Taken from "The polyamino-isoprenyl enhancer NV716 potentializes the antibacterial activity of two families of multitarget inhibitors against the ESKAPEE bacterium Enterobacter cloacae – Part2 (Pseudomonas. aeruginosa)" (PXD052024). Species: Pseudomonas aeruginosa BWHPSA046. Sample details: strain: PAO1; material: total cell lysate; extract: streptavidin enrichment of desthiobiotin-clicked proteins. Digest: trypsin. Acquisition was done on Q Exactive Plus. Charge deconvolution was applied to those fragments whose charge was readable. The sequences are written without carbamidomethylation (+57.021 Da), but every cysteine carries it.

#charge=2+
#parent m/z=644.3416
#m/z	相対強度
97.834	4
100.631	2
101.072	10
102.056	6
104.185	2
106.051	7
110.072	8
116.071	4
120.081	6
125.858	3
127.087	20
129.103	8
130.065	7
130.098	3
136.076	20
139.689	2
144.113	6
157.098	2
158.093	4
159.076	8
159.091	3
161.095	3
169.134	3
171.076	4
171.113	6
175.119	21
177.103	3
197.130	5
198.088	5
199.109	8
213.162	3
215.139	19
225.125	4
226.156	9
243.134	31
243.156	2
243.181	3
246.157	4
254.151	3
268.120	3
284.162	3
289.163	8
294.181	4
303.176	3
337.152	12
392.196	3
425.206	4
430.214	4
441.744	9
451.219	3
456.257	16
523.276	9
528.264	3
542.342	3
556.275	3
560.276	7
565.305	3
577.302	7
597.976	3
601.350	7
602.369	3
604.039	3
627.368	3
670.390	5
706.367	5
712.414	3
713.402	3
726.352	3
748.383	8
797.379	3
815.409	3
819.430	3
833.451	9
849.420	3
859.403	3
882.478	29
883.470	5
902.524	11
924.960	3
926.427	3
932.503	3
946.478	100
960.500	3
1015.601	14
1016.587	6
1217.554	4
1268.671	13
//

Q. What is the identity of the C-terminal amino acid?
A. The residue is arginine (R).

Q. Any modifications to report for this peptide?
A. Yes, oxidation on M6.

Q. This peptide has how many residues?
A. It has 11 residues.

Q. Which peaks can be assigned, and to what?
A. y1 +R 175.12, y2 +Q 303.18, y5 +LAN 601.35, y6 +M[Oxidation] 748.38, y7 +T 849.42, y8 +P 946.48, y9^2+ +V 523.28, b2 +EL 243.13, y1-NH3 158.09, y8-CH4SO 882.48, b2-H2O 225.13, a1 102.06, a2 215.14, immonium Q 101.07

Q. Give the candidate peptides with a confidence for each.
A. ELVPTM[Oxidation]LANQR
Assignment confidence: 0.99

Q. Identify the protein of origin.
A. YicC family protein (DT376_03665, A0A077K136), residues 172 to 182; the same sequence is also encoded elsewhere (other genes: 5).

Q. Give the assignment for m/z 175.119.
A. At m/z 175.119: y1, corresponding to the last residue (R), charge 1+.

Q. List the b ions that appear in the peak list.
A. b2.

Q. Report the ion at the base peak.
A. m/z 946.478, ion y8, the last 8 residues (PTMLANQR), charge 1+.